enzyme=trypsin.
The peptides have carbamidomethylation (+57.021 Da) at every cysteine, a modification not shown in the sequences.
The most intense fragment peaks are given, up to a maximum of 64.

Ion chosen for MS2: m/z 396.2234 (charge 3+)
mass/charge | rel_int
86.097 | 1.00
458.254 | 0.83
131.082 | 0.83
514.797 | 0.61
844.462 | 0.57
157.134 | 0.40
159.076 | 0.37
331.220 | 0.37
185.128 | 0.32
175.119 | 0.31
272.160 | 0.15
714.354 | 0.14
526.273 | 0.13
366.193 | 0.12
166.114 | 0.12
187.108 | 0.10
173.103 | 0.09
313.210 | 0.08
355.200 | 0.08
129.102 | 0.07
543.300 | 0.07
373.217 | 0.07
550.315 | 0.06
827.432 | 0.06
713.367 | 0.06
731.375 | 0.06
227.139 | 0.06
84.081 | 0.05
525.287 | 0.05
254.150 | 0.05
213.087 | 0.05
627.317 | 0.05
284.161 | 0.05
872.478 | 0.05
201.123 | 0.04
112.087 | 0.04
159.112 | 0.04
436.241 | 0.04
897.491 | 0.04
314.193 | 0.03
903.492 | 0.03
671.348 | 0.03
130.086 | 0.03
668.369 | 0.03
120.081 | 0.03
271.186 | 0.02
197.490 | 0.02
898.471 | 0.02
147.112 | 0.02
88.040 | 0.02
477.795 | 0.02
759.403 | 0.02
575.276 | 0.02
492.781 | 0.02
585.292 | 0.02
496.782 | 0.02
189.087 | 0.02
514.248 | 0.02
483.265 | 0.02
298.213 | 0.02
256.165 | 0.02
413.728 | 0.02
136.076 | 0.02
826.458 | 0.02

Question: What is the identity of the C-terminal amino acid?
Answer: Arginine, written R.

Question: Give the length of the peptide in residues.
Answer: Number of residues: 11.

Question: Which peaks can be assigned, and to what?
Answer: 86.10 -> imm(L/I), 88.04 -> imm(D), 112.09 -> imm(R-NH3), 131.08 -> a_2+, 157.13 -> int AL-CO, 159.08 -> b_2+, 166.11 -> y_2++, 175.12 -> y_1+, 185.13 -> int AL, 189.09 -> int ST, 201.12 -> int LS, 213.09 -> int PD, 254.15 -> b_3-H2O+, 256.17 -> int ALA, 272.16 -> b_3+, 298.21 -> int LAL, 313.21 -> y_2-H2O+, 314.19 -> y_2-NH3+, 331.22 -> y_2+, 366.19 -> y_6++, 413.73 -> y_7-H2O++, 458.25 -> y_8++, 514.80 -> y_9++, 525.29 -> y_4-H2O+, 526.27 -> y_4-NH3+, 543.30 -> y_4+, 550.32 -> y_10++, 627.32 -> y_5-NH3+, 713.37 -> y_6-H2O+, 714.35 -> y_6-NH3+, 731.38 -> y_6+, 826.46 -> y_7-H2O+, 827.43 -> y_7-NH3+, 844.46 -> y_7+, 897.49 -> y_8-H2O+, 898.47 -> y_8-NH3+

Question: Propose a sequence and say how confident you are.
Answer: SALALSTPDRR - very high

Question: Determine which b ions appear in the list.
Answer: b2 and b3.

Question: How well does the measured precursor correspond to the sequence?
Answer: The theoretical m/z is 396.2228, which gives an error of +1.5 ppm.